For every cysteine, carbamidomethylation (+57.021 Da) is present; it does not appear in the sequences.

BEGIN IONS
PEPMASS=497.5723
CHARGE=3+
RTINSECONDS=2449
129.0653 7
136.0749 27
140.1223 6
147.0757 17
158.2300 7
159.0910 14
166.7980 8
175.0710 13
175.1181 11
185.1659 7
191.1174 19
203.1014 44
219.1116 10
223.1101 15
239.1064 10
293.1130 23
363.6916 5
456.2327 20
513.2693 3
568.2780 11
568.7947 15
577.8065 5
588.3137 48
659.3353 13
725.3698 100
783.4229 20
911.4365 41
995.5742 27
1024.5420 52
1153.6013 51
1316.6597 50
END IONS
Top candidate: SSYEIWHGINER (near certain, 99%)
Modifications: none
Chemical formula: C66H95N19O21
Theoretical neutral mass: 1489.6950 Da
Precursor error: +0.1 ppm
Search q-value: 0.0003
Order not fixed by the main ion series: Y3-E4, G8-E11
Annotated peaks: {"136.0749": "immonium Y", "147.0757": "a2", "159.0910": "immonium W", "175.0710": "b2", "175.1181": "y1", "293.1130": "internal YE", "456.2327": "y7^2", "513.2693": "y4-H2O", "568.2780": "y9-H2O^2", "588.3137": "y5", "725.3698": "y6", "911.4365": "y7", "1024.5420": "y8", "1316.6597": "y10"}

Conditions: Organism: Drosophila melanogaster. Recorded for this sample: strain: S2 cells; material: nuclear extract; extract: immunoprecipitation eluate. Proteins were cut into peptides with trypsin. Acquired on Orbitrap Fusion Lumos.